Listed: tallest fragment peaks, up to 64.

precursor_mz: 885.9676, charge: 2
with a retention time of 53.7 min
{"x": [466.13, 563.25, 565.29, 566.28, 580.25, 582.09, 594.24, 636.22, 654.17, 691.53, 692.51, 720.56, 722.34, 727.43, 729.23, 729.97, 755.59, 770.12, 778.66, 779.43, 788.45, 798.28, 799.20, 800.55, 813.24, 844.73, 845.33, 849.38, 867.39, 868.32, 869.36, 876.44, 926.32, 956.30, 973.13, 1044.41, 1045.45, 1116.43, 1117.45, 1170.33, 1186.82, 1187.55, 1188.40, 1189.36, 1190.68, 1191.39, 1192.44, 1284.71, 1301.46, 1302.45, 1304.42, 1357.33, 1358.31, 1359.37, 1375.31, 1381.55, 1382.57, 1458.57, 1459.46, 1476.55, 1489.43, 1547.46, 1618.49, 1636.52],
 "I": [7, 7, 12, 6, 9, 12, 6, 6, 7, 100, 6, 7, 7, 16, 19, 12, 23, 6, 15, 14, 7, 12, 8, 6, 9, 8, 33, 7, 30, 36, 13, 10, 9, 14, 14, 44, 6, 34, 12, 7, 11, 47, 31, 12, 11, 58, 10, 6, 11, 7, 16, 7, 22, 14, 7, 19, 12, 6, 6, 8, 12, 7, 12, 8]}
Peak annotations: [(788.45, "y7"), (845.33, "y8 +G"), (973.13, "y9 +Q"), (1044.41, "y10 +A"), (1191.39, "y11 +F"), (1304.42, "y12 +L"), (1489.43, "y14 +NA"), (1636.52, "y15 +F"), (580.25, "b5"), (727.43, "b6 +F"), (798.28, "b7 +A"), (926.32, "b8 +Q"), (1476.55, "b13"), (1547.46, "b14 +A"), (1618.49, "b15 +A"), (956.30, "y9-NH3"), (563.25, "b5-NH3"), (1458.57, "b13-H2O"), (1045.45, "y10 iso1"), (1192.44, "y11 iso1")]
Best hit: K[Label:13C(6)]FNALFAQGNYSEAAK[Label:13C(6)]
Reliability: near certain
Modifications: a heavy SILAC label on K1 and a heavy SILAC label on K16; Elemental formula: C68[13C]12H119N21O24; Error: +3.8 ppm; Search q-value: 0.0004; Measured neutral mass: 1769.921 Da; Order not fixed by the main ion series: N3-A4, N10-E13

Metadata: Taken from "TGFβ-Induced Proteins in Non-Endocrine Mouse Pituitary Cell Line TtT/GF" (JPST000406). The sample analysed here came from Mus musculus. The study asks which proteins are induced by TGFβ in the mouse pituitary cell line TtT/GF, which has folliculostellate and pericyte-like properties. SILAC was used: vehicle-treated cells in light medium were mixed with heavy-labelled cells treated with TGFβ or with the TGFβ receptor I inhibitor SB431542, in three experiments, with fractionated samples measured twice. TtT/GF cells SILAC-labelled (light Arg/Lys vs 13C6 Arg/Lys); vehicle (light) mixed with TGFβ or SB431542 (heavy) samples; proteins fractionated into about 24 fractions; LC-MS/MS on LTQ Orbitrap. The digesting enzyme was trypsin. The data come from LTQ Orbitrap. Expect fragment mass errors of up to 0.5 m/z.